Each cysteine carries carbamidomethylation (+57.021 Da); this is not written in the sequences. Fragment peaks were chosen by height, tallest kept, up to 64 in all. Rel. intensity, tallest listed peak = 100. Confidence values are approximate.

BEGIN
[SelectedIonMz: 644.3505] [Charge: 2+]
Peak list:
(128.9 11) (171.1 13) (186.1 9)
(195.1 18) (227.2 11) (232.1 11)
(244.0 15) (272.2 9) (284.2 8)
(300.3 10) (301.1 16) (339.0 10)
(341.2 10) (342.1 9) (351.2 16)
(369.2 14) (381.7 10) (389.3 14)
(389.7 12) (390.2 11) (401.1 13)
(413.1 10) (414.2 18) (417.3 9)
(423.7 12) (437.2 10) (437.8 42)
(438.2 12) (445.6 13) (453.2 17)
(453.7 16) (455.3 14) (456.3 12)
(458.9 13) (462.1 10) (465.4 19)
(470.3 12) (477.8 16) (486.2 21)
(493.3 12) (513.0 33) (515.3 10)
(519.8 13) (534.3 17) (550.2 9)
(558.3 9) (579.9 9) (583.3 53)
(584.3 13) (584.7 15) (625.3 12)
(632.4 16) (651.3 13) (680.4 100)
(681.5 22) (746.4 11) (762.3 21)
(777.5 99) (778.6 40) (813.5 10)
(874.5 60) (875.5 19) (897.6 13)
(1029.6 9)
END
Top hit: LGENPPPPPIEK
How sure: confident
Modified residues: none; Chemical formula: C59H94N14O18; Calculated monoisotopic mass: 1286.6871 Da; Precursor error: -0.5 ppm; Protein match: Uncharacterized protein (Tery_2076, Q113K7); Protein positions: 84-95; Protein's organism: Trichodesmium erythraeum
Annotated peaks:
mz,ion
583.3,y5
680.4,y6
777.5,y7
874.5,y8
437.8,y8^2
171.1,b2
300.3,b3
414.2,b4
493.3,b5-H2O
272.2,a3
389.3,y3 or y7^2
584.3,y5+i
681.5,y6+i
778.6,y7+i
875.5,y8+i

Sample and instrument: Organism: Trichodesmium erythraeum IMS101. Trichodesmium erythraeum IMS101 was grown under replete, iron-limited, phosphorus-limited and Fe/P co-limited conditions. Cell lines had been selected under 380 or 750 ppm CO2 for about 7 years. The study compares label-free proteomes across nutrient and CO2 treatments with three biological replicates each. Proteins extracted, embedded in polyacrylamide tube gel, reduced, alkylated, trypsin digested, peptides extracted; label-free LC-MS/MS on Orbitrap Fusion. Conditions of this sample: strain: IMS101. The protease here was trypsin. For these measurements the instrument was Orbitrap Fusion. Fragment tolerance: 0.5 m/z.